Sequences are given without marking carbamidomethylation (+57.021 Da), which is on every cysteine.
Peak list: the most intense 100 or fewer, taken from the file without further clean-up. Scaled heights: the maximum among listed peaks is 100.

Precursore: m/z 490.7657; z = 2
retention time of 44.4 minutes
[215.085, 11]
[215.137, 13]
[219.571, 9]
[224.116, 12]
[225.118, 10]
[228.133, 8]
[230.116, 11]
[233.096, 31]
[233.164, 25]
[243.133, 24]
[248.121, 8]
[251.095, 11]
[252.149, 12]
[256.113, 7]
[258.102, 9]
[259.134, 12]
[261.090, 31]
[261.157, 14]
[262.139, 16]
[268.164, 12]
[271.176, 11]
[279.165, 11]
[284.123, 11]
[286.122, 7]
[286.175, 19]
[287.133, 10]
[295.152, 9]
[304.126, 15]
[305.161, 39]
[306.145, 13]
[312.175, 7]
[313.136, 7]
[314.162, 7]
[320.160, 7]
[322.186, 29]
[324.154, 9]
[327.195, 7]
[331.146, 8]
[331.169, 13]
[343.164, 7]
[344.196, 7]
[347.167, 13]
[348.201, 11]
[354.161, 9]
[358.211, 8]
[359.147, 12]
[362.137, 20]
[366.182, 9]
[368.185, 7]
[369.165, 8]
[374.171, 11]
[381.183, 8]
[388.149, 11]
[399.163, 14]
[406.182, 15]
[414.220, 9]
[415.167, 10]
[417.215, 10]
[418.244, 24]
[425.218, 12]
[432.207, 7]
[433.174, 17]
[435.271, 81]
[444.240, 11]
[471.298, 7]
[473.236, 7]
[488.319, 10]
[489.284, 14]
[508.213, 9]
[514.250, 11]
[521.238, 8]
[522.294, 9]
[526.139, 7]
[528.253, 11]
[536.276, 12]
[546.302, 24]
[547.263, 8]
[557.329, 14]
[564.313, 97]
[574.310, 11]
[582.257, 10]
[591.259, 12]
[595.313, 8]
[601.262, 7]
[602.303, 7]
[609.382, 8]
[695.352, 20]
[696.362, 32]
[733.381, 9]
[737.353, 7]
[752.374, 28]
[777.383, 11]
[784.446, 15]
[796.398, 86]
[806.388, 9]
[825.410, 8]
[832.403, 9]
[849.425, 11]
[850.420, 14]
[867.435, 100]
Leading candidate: IATMELFR, 99%
Calculated mass: 979.5161 Da | Precursor mass error: +0.8 ppm | Explained intensity: 40% | Bonds covered: 6 of 7
Ions assigned: [(867.435, "y7+"), (564.313, "y4+"), (796.398, "y6+"), (435.271, "y3+"), (305.161, "y2-NH3+"), (322.186, "y2+"), (418.244, "y3-NH3+"), (546.302, "y4-H2O+"), (362.137, "TME internal"), (695.352, "y5+"), (286.175, "b3+"), (433.174, "ATME internal"), (425.218, "y7-H2O++"), (268.164, "b3-H2O+"), (849.425, "y7-H2O+"), (374.171, "MEL internal"), (417.215, "b4+"), (521.238, "MELF internal")]

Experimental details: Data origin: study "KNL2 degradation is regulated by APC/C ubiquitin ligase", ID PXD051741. The biological source of the sample is Arabidopsis thaliana. Recorded for this sample: extract: IgG bead affinity purification, in-gel tryptic digest. Peptides were generated by digestion with trypsin. Data were collected on maXis.